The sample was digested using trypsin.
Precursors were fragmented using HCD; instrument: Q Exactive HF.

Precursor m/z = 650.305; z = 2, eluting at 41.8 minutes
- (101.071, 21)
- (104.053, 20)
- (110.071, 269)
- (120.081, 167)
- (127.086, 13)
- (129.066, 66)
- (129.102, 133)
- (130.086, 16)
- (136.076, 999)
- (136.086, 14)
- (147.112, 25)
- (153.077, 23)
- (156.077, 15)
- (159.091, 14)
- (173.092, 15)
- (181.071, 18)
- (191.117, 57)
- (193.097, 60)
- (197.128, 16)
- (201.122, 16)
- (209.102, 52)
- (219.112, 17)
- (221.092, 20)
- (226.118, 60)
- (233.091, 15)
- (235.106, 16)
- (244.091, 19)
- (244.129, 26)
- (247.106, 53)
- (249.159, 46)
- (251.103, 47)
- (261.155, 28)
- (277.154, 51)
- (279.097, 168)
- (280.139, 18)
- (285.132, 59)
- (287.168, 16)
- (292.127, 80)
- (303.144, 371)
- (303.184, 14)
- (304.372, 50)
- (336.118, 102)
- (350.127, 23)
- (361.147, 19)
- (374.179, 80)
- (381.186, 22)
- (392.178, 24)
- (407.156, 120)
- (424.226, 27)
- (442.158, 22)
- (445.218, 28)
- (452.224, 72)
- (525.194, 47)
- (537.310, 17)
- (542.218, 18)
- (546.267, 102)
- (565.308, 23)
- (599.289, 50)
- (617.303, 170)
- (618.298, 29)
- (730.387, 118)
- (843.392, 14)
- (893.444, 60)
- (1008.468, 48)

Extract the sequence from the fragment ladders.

Precursor m/z = 650.305, charge = 2+, neutral mass = 1298.595 Da.

y ladder from the C-terminus, baseline water + proton = 19.018:
y2 303.144: +284.126 = a mass that would fit F + H
y3 374.179: +71.035 = A
y4 445.218: +71.039 = A
y5 546.267: +101.049 = T
y6 617.303: +71.036 = A
y7 730.387: +113.084 = L/I
y8 893.444: +163.057 = Y
y9 1008.468: +115.024 = D
Step from the final y ion to the whole peptide (MH+): 291.13 = a mass that would fit Q + Y

b series, N-terminal residue first, counted from a proton (1.007):
b? 129.066: +128.059 = a mass that would fit Q, or A + G
b? 292.127: +163.061 = Y
b? 407.156: +115.029 = D

Putting the steps together: <128.059>YDYLATAA<284.126>. This is not a full sequence. Each L may be isoleucine.

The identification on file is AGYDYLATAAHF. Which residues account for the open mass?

The gap of 128.059 is AG, calculated 128.059.
The gap of 284.126 is HF, calculated 284.127.
Peptide mass: 1298.593 Da (calculated).

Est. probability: 99%
Assignments:
101.071	a2
110.071	immonium H
120.081	immonium F
129.066	b2
136.076	immonium Y
173.092	internal-AT
193.097	internal-GY-CO
209.102	internal-AH
221.092	internal-GY
226.118	internal-ATA-H2O
244.129	internal-ATA
249.159	internal-YL-CO
251.103	internal-YD-CO
277.154	internal-YL
279.097	internal-YD
280.139	internal-AAH
285.132	y2-H2O
292.127	b3
303.144	y2
336.118	internal-GYD
374.179	y3
381.186	internal-TAAH
392.178	internal-DYL
407.156	b4
442.158	internal-YDY
445.218	y4
546.267	y5
599.289	y6-H2O
617.303	y6
730.387	y7
893.444	y8
1008.468	y9